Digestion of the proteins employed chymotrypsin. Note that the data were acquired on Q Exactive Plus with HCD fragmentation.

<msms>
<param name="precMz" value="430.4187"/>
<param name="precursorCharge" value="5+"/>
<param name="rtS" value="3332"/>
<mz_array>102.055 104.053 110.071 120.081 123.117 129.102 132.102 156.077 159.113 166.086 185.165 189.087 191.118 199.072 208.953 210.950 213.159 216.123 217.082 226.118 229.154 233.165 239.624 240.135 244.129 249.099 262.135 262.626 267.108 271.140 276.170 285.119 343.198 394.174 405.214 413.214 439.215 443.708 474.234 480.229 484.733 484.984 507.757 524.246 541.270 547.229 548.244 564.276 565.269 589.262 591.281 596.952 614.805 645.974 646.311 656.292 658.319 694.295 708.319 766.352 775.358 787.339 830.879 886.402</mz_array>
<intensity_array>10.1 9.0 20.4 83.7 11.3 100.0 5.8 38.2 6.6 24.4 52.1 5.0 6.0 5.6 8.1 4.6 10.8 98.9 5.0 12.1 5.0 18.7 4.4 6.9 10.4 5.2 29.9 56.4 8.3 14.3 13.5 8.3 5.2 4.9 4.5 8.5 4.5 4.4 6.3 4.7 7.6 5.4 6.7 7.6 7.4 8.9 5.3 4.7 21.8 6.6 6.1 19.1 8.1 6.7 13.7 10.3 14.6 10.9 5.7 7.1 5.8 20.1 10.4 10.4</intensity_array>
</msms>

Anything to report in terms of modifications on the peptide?
No reportable modification.

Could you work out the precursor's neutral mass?
2147.057 Da, where the mass equals 5 times (m/z − 1.00728).

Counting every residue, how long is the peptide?
Residue count: 18.

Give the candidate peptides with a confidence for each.
VLFKESESVDKVMDQKEH
Estimated probability: 0.99

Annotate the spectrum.
y1+ (156.077) | y2+ (285.119) | y3+ (413.214) | y4+ (541.270) | y4++ (271.140) | y5+ (656.292) | y6+ (787.339) | y6++ (394.174) | y7+ (886.402) | y7++ (443.708) | y8++ (507.757) | y9++ (565.269) | y10++ (614.805) | y11++ (658.319) | y11+++ (439.215) | y13++ (766.352) | y14++ (830.879) | y15+++ (596.952) | y16+++ (645.974) | b2+ (213.159) | y2-H2O+ (267.108) | y4-NH3+ (524.246) | y4-H2O++ (262.135) | y4-NH3++ (262.626) | a2+ (185.165) | int(ES-CO) (189.087) | int(ES-H2O) (199.072) | int(ES) (217.082) | int(DK) (244.129) | int(FK) (276.170) | int(VDK) (343.198) | int(FKE) (405.214) | int(DKVM) (474.234) | E immonium (102.055) | M immonium (104.053) | H immonium (110.071) | F immonium (120.081) | y16+++ isotope (646.311)

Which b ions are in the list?
b2.